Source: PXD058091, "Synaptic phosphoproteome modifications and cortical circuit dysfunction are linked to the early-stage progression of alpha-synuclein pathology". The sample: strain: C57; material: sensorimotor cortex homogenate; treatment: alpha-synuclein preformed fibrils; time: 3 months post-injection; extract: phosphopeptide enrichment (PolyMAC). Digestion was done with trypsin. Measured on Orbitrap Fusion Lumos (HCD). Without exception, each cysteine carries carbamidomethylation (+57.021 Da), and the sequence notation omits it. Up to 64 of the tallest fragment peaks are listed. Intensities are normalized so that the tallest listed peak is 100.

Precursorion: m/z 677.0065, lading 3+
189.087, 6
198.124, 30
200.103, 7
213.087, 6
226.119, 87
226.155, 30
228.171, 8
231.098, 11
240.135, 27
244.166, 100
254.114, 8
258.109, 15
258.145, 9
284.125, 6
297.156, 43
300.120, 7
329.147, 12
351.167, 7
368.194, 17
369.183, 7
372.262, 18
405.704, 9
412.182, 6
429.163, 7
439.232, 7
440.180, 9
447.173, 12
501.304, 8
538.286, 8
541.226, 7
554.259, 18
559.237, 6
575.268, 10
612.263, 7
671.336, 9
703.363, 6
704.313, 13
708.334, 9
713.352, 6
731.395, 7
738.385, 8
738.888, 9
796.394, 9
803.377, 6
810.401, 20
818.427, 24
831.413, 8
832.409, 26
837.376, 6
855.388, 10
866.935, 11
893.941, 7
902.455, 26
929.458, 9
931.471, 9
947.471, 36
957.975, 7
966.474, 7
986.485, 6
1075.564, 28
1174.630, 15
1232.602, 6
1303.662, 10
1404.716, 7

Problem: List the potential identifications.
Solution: PQAAADATEVKESTEEKPK
Probability: 99%

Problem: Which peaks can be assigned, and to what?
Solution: 189.087 [internal ST]; 198.124 [a2]; 200.103 [internal QA]; 213.087 [internal TE-H2O]; 226.119 [b2]; 226.155 [y2-H2O]; 228.171 [internal VK]; 231.098 [internal TE]; 240.135 [internal KE-H2O]; 244.166 [y2]; 258.109 [internal AAD]; 258.145 [internal KE]; 297.156 [b3]; 329.147 [internal AAAD]; 351.167 [b4-NH3]; 368.194 [b4]; 372.262 [y3]; 439.232 [b5]; 447.173 [internal ESTE]; 501.304 [y4]; 538.286 [y9(2+)]; 554.259 [b6]; 671.336 [precursor-NH3(3+)]; 708.334 [b8-H2O]; 731.395 [y6]; 738.385 [y13(2+)]; 738.888 [y13(2+) 13C]; 818.427 [y7]; 831.413 [y15(2+)]; 837.376 [b9-H2O]; 855.388 [b9]; 866.935 [y16(2+)]; 893.941 [y17-NH3(2+)]; 902.455 [y17(2+)]; 929.458 [y8-H2O]; 947.471 [y8]; 957.975 [y18-NH3(2+)]; 1075.564 [y9]; 1174.630 [y10]; 1404.716 [y12]

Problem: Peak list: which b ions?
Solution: b2, b3, b4, b5, b6 and b9.

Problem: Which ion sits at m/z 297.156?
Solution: The ion b3 accounts for m/z 297.156: the first 3 residues (PQA), charge 1+.